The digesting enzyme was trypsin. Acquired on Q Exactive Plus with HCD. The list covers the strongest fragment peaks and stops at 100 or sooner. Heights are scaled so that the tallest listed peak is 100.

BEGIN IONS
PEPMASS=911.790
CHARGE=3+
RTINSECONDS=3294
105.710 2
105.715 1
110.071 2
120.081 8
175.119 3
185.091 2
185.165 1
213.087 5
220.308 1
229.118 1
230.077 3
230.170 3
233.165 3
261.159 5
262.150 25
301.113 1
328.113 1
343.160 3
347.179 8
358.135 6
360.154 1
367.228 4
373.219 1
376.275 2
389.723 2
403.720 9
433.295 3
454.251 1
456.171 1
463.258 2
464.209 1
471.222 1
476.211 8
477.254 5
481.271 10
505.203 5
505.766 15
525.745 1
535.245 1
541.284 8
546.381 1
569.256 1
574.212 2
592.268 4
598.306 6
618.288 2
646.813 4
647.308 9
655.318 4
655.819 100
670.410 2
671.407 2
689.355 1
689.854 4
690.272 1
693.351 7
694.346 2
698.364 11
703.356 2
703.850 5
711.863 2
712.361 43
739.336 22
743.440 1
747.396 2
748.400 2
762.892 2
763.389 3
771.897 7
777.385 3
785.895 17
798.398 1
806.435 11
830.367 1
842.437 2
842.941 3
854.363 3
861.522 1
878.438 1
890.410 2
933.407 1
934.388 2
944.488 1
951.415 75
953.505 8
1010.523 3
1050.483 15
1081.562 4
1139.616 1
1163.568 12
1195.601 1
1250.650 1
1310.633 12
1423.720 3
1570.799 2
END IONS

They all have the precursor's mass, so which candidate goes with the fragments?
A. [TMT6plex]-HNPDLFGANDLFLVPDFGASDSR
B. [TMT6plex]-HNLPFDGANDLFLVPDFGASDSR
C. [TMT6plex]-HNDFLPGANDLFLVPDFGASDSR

A, namely [TMT6plex]-HNPDLFGANDLFLVPDFGASDSR. The counts of b and y ions that match are 32 for A, 29 for B and 29 for C.

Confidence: very strong
Labelled peaks: 110.071 imm. H, 120.081 imm. F, 175.119 y1, 185.091 int. PD-CO, 213.087 int. PD, 229.118 int. DL, 230.077 int. ND, 230.170 tag ion, 233.165 int. LF-CO, 261.159 int. LF, 262.150 y2, 301.113 int. AND, 343.160 int. NDL, 347.179 b4++, 358.135 int. GAND, 360.154 y3-NH3, 367.228 b1, 403.720 b5++, 463.258 b2-H2O, 464.209 y4, 476.211 y9++, 477.254 b6++, 481.271 b2, 505.766 b7++, 525.745 y10++, 535.245 y5, 541.284 b8++, 592.268 y6, 598.306 b9++, 646.813 b10-H2O++, 647.308 b10-NH3++, 655.819 b10++, 693.351 b4, 703.356 b11-H2O++, 703.850 b11-NH3++, 712.361 b11++, 739.336 y7, 777.385 b12-NH3++, 785.895 b12++, 806.435 b5, 842.437 b13++, 842.941 b13++ M+1, 854.363 y8, 933.407 y9-H2O, 934.388 y9-NH3, 951.415 y9, 953.505 b6, 1010.523 b7, 1050.483 y10, 1081.562 b8, 1163.568 y11, 1195.601 b9, 1310.633 b10, 1423.720 b11